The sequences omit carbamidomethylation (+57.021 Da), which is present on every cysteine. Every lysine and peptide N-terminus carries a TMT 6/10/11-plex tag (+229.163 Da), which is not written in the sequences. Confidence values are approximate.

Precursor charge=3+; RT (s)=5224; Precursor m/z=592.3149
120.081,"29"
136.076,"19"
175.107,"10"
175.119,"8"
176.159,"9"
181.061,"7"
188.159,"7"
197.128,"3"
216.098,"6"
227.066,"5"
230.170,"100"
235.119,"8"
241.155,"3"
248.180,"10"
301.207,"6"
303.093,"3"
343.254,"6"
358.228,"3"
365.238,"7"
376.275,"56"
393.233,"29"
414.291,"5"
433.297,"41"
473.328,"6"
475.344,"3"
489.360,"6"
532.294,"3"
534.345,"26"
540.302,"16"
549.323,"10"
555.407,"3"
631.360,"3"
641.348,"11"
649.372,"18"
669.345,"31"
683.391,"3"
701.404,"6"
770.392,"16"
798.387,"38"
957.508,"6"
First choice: YFEEISQDTGK
Estimated confidence: 99%
Chemical formula: C74[13C]8H125N15[15N]2O26
Monoisotopic mass: 1773.9191 Da
Precursor error: +2.1 ppm
Bond coverage: 8 of 10
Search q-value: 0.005
Measured neutral mass: 1773.923 Da
Order not shown by the fragments: I5-Q7
Peak identities: y1 +K = 376.275; y2 +G = 433.297; y3 +T = 534.345; y4 +D = 649.372; b1 +Y = 393.233; b2 +F = 540.302; b3 +E = 669.345; b4 +E = 798.387; y4-H2O = 631.360; a1 = 365.238; a3 = 641.348; a4 = 770.392; int(SQ) = 216.098; immonium F = 120.081; immonium Y = 136.076; tag ion = 230.170

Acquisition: Digestion: trypsin. Acquisition: HCD on Q Exactive.